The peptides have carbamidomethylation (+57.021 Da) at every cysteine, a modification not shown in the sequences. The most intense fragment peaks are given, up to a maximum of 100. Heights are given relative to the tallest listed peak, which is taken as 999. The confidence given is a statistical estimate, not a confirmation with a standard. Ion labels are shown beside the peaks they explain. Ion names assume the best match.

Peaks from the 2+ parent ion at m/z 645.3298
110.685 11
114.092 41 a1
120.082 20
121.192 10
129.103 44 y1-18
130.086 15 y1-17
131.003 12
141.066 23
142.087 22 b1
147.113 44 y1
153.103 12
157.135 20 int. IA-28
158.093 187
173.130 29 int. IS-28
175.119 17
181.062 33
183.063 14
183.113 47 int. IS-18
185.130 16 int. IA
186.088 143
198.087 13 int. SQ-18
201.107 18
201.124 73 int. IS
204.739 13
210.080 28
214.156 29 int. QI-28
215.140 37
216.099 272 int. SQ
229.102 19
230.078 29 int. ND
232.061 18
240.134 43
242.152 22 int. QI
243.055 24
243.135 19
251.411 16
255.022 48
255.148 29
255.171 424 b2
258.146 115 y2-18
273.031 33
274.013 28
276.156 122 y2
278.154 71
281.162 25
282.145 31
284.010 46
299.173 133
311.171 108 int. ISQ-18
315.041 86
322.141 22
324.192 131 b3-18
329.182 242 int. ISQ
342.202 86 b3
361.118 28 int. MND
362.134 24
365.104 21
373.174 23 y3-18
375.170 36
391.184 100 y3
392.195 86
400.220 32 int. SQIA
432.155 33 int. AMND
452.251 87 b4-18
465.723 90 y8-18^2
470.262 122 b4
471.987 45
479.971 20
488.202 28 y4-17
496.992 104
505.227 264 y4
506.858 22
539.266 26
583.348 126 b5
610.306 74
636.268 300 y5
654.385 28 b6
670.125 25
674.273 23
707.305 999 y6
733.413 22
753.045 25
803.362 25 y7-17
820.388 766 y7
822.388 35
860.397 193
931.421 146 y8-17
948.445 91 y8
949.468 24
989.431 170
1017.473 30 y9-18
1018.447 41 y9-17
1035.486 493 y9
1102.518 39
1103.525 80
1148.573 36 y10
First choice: [+42.0106]-VISQIAMNDEK
Conf.: high
Lower-ranked matches: none found
Theoretical neutral mass: 1288.6333 Da
Explained intensity: 71%
Source protein: Sodium-dependent phosphate transport protein 2B (SLC34A2, O95436)
Protein's organism: Homo sapiens
Order taken from the database: none

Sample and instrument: Source organism: Homo sapiens. The enzyme used for digestion was trypsin. Peptides were fragmented with HCD.